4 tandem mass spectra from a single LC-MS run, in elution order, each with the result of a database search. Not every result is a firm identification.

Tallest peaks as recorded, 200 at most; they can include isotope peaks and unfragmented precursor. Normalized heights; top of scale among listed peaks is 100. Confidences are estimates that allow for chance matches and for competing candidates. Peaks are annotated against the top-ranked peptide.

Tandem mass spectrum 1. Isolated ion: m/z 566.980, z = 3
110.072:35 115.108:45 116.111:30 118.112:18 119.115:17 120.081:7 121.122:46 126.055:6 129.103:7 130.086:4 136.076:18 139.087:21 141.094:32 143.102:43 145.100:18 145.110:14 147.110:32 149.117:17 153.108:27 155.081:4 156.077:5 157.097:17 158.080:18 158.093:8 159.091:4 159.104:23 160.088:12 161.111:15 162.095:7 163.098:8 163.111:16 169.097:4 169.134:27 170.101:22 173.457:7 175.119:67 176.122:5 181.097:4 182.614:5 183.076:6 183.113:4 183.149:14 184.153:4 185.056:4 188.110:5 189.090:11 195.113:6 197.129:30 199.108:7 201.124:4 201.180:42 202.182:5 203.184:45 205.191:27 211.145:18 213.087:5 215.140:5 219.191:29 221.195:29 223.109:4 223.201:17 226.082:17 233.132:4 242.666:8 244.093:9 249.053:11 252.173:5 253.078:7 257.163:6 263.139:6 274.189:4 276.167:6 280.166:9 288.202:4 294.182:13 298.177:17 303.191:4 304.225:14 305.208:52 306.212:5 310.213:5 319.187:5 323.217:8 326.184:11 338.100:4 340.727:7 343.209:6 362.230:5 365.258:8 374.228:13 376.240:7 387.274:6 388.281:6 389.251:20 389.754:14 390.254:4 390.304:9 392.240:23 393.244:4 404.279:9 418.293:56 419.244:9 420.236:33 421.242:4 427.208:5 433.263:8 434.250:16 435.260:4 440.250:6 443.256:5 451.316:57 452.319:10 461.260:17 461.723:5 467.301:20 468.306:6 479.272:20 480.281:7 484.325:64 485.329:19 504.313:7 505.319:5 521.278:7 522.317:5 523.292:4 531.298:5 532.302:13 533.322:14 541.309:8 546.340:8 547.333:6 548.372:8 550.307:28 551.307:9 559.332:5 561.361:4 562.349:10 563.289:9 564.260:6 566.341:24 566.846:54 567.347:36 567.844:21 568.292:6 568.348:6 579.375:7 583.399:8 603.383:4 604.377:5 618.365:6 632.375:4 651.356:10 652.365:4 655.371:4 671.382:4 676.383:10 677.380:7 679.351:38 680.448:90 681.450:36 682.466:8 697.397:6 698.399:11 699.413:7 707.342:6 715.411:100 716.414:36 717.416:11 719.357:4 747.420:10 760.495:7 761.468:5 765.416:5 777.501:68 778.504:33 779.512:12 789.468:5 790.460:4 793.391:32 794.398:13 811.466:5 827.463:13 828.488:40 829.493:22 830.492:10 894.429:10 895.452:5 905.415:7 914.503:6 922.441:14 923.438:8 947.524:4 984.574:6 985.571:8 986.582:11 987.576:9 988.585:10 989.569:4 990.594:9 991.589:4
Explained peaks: 175.119 (y_1 +R) | 274.189 (y_2 +V) | 387.274 (y_3 +L) | 484.325 (y_4 +P) | 242.666 (y_4^2) | 583.399 (y_5 +V) | 680.448 (y_6 +P) | 340.727 (y_6^2) | 777.501 (y_7 +P) | 389.251 (y_7^2) | 392.240 (b_1 +(itraq8)-S) | 479.272 (b_2 +S) | 550.307 (b_3 +A) | 679.351 (b_4 +E) | 793.391 (b_5 +N) | 922.441 (b_6 +E) | 158.093 (y_1-NH3) | 257.163 (y_2-NH3) | 467.301 (y_4-NH3) | 461.260 (b_2-H2O) | 532.302 (b_3-H2O) | 905.415 (b_6-NH3) | 522.317 (a_3) | 294.182 (PPV internal) | 310.213 (VPL internal) | 603.383 (PPVPLV internal) | 115.108 (tag reporter) | 116.111 (tag reporter) | 118.112 (tag reporter) | 119.115 (tag reporter) | 121.122 (tag reporter) | 176.122 (y_1 13C) | 389.754 (y_7^2 13C) | 390.254 (y_7^2 13C2) | 393.244 (b_1 13C) | 468.306 (y_4-NH3 13C) | 485.329 (y_4 13C) | 551.307 (b_3 13C) | 681.450 (y_6 13C) | 778.504 (y_7 13C) | 779.512 (y_7 13C2) | 794.398 (b_5 13C) | 923.438 (b_6 13C)
Rank 1: (itraq8)-SSAENEPPVPLVR - 0.99
Residues the ladder does not order: none

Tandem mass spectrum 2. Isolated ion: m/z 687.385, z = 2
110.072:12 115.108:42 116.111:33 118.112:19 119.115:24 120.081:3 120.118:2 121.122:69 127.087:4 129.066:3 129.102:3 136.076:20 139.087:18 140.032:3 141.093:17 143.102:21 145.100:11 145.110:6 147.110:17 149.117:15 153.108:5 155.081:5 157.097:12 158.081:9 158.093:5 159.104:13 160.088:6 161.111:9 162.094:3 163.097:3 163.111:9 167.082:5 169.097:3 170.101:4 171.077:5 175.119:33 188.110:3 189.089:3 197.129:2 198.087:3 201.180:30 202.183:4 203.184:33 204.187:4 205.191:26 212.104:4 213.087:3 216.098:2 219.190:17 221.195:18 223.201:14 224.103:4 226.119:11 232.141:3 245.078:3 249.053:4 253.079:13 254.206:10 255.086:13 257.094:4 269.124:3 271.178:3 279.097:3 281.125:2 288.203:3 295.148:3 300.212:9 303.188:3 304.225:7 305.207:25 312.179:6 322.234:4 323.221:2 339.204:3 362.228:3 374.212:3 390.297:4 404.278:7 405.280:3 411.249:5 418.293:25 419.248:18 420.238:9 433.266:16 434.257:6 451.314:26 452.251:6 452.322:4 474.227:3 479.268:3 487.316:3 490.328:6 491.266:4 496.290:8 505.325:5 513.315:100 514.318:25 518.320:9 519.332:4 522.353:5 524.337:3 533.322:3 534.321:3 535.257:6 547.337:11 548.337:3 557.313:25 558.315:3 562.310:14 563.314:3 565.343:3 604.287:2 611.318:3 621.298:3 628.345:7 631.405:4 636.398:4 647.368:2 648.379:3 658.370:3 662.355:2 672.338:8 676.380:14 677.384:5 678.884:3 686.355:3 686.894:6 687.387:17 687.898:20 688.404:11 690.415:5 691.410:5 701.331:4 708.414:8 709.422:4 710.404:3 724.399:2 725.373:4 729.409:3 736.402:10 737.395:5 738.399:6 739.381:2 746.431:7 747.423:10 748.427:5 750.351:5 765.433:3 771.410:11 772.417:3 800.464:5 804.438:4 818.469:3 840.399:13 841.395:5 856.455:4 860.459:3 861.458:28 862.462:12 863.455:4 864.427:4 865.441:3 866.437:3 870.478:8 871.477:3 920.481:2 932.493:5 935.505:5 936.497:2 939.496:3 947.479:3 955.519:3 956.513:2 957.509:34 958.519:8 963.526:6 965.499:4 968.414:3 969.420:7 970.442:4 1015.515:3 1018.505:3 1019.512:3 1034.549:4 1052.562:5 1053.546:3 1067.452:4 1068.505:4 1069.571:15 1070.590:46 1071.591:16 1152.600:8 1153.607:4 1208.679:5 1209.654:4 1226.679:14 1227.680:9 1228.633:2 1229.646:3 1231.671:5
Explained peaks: 175.119 (y_1 +R) | 288.203 (y_2 +L) | 513.315 (y_4 +PQ) | 628.345 (y_5 +D) | 856.455 (y_7 +LD) | 955.519 (y_8 +V) | 419.248 (b_1 +(itraq8)-N) | 518.320 (b_2 +V) | 631.405 (b_3 +L) | 746.431 (b_4 +D) | 861.458 (b_5 +D) | 158.093 (y_1-NH3) | 271.178 (y_2-NH3) | 496.290 (y_4-NH3) | 611.318 (y_5-NH3) | 729.409 (b_4-NH3) | 490.328 (a_2) | 678.884 (p-NH3^2) | 687.387 (p^2) | 115.108 (tag reporter) | 116.111 (tag reporter) | 118.112 (tag reporter) | 119.115 (tag reporter) | 120.118 (tag reporter) | 121.122 (tag reporter) | 514.318 (y_4 13C) | 862.462 (b_5 13C)
Rank 1: (itraq8)-NVLDDPQLR - 0.98
Residues the ladder does not order: P6-Q7

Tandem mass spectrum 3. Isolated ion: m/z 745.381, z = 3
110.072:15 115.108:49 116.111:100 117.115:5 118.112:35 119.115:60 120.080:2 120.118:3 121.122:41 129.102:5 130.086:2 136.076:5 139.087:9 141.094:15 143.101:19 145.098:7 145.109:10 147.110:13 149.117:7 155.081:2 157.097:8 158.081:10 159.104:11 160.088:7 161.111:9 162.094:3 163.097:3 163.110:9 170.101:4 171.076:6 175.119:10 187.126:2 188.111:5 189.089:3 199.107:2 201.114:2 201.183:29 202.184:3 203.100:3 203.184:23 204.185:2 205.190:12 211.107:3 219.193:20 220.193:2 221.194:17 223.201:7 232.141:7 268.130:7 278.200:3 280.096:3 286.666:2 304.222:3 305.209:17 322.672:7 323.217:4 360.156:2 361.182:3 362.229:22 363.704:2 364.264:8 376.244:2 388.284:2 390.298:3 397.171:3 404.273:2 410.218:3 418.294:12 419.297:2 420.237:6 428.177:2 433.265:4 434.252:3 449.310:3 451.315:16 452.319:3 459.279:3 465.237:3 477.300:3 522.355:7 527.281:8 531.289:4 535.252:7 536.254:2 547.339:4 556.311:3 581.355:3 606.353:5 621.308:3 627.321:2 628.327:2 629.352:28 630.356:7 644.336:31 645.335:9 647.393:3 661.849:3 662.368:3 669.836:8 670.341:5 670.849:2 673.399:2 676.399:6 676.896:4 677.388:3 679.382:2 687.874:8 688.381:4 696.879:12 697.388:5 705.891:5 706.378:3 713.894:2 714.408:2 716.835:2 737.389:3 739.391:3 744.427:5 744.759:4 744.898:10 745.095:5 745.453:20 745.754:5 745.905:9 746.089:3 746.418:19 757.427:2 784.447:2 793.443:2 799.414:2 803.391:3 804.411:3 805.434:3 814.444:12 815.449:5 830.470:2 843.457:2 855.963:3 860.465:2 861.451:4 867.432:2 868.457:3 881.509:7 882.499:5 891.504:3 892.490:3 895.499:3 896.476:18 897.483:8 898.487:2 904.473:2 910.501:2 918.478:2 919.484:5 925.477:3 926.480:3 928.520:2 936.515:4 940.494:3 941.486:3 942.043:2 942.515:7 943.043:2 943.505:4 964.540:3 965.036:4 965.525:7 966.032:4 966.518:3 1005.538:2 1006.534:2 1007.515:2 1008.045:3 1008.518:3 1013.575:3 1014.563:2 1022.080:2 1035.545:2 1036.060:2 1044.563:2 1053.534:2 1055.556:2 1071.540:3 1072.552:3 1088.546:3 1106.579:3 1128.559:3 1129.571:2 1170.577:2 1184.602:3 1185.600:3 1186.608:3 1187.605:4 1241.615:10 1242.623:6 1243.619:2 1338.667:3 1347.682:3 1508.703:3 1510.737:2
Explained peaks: 175.119 (y_1 +R) | 232.141 (y_2 +G) | 361.182 (y_3 +E) | 531.289 (y_5 +GL) | 644.336 (y_6 +P(ox)) | 322.672 (y_6^2) | 757.427 (y_7 +L) | 814.444 (y_8 +G) | 942.515 (y_9 +Q) | 1071.540 (y_10 +E) | 1128.559 (y_11 +G) | 1241.615 (y_12 +P(ox)) | 621.308 (y_12^2) | 1338.667 (y_13 +P) | 669.836 (y_13^2) | 803.391 (y_16^2 +PP(ox)G) | 362.229 (b_1 +(itraq8)-G) | 459.279 (b_2 +P) | 629.352 (b_4 +P(ox)G) | 896.476 (b_7 +PP(ox)G) | 1106.579 (b_9 +PP(ox)) | 925.477 (y_9-NH3) | 1053.534 (y_10-H2O) | 739.391 (p-H2O^3) | 268.130 (PP(ox)G internal) | 397.171 (PP(ox)GE internal) | 428.177 (P(ox)GEQ internal) | 535.252 (PP(ox)GPP(ox)G internal) | 115.108 (tag reporter) | 116.111 (tag reporter) | 117.115 (tag reporter) | 118.112 (tag reporter) | 119.115 (tag reporter) | 120.118 (tag reporter) | 121.122 (tag reporter) | 536.254 (PP(ox)GPP(ox)G internal 13C) | 630.356 (b_4 13C) | 645.335 (y_6 13C) | 670.341 (y_13^2 13C) | 670.849 (y_13^2 13C2) | 815.449 (y_8 13C) | 897.483 (b_7 13C) | 898.487 (b_7 13C2) | 926.480 (y_9-NH3 13C) | 1072.552 (y_10 13C) | 1129.571 (y_11 13C) | 1242.623 (y_12 13C) | 1243.619 (y_12 13C2)
Rank 1: (itraq8)-GPP(ox)GPP(ox)GPP(ox)GEQGLP(ox)GLEGR - 0.65

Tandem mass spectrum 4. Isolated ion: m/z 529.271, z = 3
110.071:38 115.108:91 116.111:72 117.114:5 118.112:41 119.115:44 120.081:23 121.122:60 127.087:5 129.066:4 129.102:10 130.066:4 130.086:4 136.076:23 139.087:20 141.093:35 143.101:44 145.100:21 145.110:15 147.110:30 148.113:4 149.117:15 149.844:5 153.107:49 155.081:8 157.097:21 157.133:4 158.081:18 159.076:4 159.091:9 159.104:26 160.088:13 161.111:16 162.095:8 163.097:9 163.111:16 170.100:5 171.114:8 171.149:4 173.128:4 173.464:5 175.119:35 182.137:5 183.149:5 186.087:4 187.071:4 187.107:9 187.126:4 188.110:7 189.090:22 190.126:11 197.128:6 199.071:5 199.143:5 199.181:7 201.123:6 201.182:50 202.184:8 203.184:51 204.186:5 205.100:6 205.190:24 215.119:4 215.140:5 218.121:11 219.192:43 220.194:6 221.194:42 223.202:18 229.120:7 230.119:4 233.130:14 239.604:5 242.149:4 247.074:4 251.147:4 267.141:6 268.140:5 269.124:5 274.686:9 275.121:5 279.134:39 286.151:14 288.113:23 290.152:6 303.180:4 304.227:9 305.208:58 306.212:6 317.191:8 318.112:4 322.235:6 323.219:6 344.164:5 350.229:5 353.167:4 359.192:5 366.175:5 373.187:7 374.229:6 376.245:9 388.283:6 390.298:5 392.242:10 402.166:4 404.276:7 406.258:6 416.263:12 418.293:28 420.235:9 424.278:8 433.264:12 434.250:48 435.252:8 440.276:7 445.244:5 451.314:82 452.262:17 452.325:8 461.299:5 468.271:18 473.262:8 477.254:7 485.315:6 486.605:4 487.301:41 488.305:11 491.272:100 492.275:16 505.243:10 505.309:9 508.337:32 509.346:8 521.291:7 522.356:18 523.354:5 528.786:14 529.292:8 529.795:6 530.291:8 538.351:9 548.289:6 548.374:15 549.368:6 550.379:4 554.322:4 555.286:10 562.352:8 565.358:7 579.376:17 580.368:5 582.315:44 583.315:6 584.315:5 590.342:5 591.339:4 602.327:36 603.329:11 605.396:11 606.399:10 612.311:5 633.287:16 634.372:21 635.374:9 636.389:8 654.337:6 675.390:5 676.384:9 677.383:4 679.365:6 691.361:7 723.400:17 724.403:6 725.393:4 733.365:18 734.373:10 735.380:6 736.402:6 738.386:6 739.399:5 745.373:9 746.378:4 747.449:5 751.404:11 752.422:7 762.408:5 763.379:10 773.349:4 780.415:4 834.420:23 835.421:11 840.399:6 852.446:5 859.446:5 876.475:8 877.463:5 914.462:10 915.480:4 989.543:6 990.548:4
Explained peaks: 175.119 (y_1 +R) | 303.180 (y_2 +Q) | 416.263 (y_3 +I) | 487.301 (y_4 +A) | 602.327 (y_5 +D) | 733.365 (y_6 +M) | 834.420 (y_7 +T) | 434.250 (b_1 +(itraq8)-E) | 491.272 (b_2 +G) | 751.404 (b_4 +PY) | 852.446 (b_5 +T) | 286.151 (y_2-NH3) | 473.262 (b_2-H2O) | 406.258 (a_1) | 723.400 (a_4) | 136.076 (Y immonium) | 115.108 (tag reporter) | 116.111 (tag reporter) | 117.114 (tag reporter) | 118.112 (tag reporter) | 119.115 (tag reporter) | 121.122 (tag reporter) | 435.252 (b_1 13C) | 488.305 (y_4 13C) | 492.275 (b_2 13C) | 603.329 (y_5 13C) | 724.403 (a_4 13C) | 734.373 (y_6 13C) | 735.380 (y_6 13C2) | 835.421 (y_7 13C)
Rank 1: (itraq8)-EGPYTMDAIQR picked at isotope +1 - 0.99
Residues the ladder does not order: P3-Y4

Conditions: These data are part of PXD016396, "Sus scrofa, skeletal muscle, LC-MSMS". Species of origin: Sus scrofa domesticus. Sample conditions: run type: fraction series; strain: Duroc x Landrace x Large White crossbred; material: longissimus dorsi skeletal muscle; multiplexed diets: control (1.31% lysine), lysine deficiency (0.83% lysine), lysine rescue, pooled reference; fraction: 10. Proteolytic enzyme: trypsin. Instrument = Orbitrap Fusion; fragmentation = HCD.